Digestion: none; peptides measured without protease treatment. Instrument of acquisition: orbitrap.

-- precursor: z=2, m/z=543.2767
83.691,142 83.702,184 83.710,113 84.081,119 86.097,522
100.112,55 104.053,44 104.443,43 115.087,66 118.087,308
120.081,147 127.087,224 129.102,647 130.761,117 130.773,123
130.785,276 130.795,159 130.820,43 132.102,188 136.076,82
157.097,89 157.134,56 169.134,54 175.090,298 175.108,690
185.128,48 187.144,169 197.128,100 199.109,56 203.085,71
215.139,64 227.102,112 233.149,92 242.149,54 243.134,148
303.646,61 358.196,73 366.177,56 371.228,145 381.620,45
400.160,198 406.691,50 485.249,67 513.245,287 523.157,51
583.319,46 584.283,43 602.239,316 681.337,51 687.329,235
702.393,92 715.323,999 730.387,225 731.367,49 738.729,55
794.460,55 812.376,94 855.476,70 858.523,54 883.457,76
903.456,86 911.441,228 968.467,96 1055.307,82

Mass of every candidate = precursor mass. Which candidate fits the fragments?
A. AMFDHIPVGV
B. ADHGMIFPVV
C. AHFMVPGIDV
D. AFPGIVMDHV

Answer: A
Count of matched b and y ions: 11 for A, 2 for B, 3 for C and 2 for D.

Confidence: 0.99
Assigned peaks:
* 86.097 = imm L/I
* 104.053 = imm M
* 118.087 = y1+
* 120.081 = imm F
* 157.097 = y2-H2O+
* 169.134 = int. PV-CO
* 175.090 = a2+
* 175.108 = y2+
* 197.128 = int. PV
* 203.085 = b2+
* 366.177 = int. DHI
* 371.228 = y4+
* 400.160 = int. FDH
* 406.691 = b7++
* 513.245 = int. FDHI
* 602.239 = b5+
* 687.329 = a6+
* 715.323 = b6+
* 812.376 = b7+
* 883.457 = y8+
* 911.441 = b8+
* 968.467 = b9+